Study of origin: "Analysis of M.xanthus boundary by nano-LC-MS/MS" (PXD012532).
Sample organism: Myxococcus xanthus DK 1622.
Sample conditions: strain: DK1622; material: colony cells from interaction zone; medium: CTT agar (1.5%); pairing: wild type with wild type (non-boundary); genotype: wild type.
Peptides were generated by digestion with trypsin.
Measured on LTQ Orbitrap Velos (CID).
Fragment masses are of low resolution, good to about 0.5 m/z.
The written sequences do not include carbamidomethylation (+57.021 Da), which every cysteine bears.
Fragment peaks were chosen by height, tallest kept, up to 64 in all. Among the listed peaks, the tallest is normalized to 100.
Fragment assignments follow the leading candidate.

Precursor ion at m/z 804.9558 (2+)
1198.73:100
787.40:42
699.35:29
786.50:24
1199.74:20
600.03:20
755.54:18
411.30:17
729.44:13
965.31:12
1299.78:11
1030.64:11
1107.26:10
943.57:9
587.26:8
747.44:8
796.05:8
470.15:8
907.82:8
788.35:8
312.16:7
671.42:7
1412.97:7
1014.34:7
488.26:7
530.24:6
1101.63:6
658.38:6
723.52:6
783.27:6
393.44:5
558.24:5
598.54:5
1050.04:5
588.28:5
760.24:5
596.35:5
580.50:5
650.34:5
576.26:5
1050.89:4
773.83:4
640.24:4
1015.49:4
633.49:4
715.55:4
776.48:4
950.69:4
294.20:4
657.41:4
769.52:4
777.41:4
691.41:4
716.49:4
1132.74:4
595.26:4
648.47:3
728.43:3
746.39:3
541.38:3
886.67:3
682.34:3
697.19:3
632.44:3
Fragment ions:
  716.49 y7
  787.40 y8
  886.67 y9
  943.57 y10
  1030.64 y11
  1101.63 y12
  1198.73 y13
  600.03 y13(2+)
  1299.78 y14
  1412.97 y15
  755.54 y16(2+)
  411.30 b4
  723.52 b8
  699.35 y7-NH3
  769.52 y8-H2O
  393.44 b4-H2O
  648.47 b7-H2O
  796.05 p-H2O(2+)
  788.35 y8 iso1
  1199.74 y13 iso1
Leading candidate: VPLTPASGVAQAVEAAK, probability 99%
Mods: none; Molecular formula: C71H121N19O23; Theoretical neutral mass: 1607.8883 Da; Precursor error: +5.5 ppm; Explained intensity: 56%; Bond coverage: 10 of 16; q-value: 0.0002; Organism: Myxococcus xanthus; Neutral mass: 1607.897 Da; Order not shown by the fragments: Q11-K17